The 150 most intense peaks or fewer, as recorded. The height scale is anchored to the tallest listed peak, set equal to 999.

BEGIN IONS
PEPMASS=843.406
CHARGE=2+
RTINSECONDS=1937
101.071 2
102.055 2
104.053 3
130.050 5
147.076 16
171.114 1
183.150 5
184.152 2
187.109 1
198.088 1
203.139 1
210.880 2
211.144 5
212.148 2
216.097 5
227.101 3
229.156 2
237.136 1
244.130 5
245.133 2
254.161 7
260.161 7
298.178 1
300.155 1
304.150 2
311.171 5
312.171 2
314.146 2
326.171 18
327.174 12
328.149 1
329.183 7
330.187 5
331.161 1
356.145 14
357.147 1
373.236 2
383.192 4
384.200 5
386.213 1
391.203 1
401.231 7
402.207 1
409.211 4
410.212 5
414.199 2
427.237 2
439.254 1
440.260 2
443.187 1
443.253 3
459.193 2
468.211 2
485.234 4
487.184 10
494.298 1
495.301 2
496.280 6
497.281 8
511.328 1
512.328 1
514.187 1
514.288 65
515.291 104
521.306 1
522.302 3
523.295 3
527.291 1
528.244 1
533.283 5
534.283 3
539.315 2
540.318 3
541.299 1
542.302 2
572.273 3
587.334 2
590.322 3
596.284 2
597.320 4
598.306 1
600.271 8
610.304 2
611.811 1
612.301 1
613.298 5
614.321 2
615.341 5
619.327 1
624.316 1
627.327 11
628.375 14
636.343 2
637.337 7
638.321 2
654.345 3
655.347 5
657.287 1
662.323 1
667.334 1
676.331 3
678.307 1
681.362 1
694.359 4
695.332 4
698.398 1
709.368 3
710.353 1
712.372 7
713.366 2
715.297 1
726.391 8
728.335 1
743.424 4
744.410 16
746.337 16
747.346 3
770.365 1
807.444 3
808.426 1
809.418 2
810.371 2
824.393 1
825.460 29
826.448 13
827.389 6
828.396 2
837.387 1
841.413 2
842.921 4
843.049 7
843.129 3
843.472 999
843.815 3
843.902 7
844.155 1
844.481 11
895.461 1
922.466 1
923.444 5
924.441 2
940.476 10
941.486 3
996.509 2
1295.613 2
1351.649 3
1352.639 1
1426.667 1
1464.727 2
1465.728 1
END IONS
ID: AVENAQVDIPEEMIQ (secure, 99%)
Elemental formula: C71H116N18O27S | Explained intensity: 7% | Bonds covered: 11 of 14 | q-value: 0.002 | Order not shown by the fragments: A1-V2, P10-E12
Ions assigned: 147.076 y1, 746.337 y6, 940.476 b9, 712.372 b7, 260.161 y2, 827.389 b8, 130.050 y1-NH3, 923.444 b9-NH3, 613.298 b6, 695.332 b7-NH3, 694.359 b7-H2O, 485.234 b5, 747.346 y6 isotope, 941.486 b9 isotope, 104.053 immonium M, 414.199 b4, 828.396 b8 isotope, 1295.613 b12, 841.413 y7-H2O, 810.371 b8-NH3, 102.055 immonium E, 468.211 b5-NH3, 101.071 immonium Q, 924.441 b9-NH3 isotope, 171.114 b2, 728.335 y6-H2O, 922.466 b9-H2O, 300.155 b3, 391.203 y3, 1426.667 b13

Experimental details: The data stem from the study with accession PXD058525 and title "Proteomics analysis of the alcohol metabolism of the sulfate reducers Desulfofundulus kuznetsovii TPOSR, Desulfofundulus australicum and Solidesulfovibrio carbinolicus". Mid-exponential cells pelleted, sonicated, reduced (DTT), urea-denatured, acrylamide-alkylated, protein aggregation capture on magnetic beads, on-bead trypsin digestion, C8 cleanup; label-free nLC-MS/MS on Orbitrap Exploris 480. Sample details: organism: Desulfofundulus kuznetsovii; strain: TPOSR; material: cells; genotype: wild type; treatment: electron donor: lactate (control); dose: 20 mM; time: mid-exponential phase; setting: 55 °C. Digestion protease: trypsin. Instrument: Orbitrap Exploris 480, HCD.